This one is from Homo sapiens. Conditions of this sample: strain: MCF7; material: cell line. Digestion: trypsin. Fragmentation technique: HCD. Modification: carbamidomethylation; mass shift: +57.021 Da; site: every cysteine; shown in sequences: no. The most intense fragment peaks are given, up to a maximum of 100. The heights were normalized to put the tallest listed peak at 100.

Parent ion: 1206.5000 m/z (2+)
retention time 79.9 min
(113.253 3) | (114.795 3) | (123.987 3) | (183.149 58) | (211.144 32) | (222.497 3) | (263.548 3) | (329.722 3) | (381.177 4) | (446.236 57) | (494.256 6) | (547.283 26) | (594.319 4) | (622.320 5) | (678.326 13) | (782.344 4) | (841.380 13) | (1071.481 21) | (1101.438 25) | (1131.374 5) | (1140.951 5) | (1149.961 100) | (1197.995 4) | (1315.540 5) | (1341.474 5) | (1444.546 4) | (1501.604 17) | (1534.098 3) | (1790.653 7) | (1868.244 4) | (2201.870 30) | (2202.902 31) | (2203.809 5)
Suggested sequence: LPPGEQCEGEEDTEYMTPSSR
Probability correct: 0.99
Monoisotopic mass: 2410.9893 Da | Observed mass: 2410.985 Da
Peak identities: a2 183.149 | b2 211.144 | int. PPGE 381.177 | y4 446.236 | b5 494.256 | y5 547.283 | b6 622.320 | y6 678.326 | b7 782.344 | y7 841.380 | y9 1071.481 | y19^2+ 1101.438 | y20-18^2+ 1140.951 | y20^2+ 1149.961 | precursor-17^2+ 1197.995 | y11 1315.540 | y13 1501.604 | y15 1790.653 | y19 2201.870